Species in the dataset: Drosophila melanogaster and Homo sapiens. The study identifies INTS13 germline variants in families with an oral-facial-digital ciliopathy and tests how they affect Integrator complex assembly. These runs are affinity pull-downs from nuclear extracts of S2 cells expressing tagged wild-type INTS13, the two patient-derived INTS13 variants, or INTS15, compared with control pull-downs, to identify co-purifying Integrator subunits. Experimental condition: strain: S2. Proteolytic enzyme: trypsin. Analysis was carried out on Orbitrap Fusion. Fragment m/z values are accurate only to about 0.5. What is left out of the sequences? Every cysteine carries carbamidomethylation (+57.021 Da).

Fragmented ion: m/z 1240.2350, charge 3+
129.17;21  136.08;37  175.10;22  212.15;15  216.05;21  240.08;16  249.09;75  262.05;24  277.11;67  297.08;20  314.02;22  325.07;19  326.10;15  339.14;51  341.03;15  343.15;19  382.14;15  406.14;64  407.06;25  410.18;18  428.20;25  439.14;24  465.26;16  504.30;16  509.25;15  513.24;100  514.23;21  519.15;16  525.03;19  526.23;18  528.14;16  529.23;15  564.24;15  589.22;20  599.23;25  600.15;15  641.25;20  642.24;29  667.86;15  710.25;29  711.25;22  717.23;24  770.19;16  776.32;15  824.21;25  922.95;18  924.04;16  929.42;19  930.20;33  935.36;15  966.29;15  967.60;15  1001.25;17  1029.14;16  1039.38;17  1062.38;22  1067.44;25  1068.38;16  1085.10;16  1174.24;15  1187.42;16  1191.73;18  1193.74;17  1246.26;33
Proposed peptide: LYELPLQADGQPPEDYDQLAQFWACQDQHSR - 90%
PTMs: only the fixed ones | Backbone bonds with an ion: 12 of 30 | Measured neutral mass: 3717.683 Da
Ions assigned: 136.08 imm Y | 175.10 y1 | 249.09 a2 | 262.05 y2 | 277.11 b2 | 382.14 y3-NH3 | 406.14 b3 | 407.06 b3 M+1 | 509.25 y4-H2O | 519.15 b4 | 642.24 y5 | 667.86 y10^2 | 770.19 y6 | 930.20 y7 | 1001.25 y8 | 1187.42 y9 | 1246.26 y20^2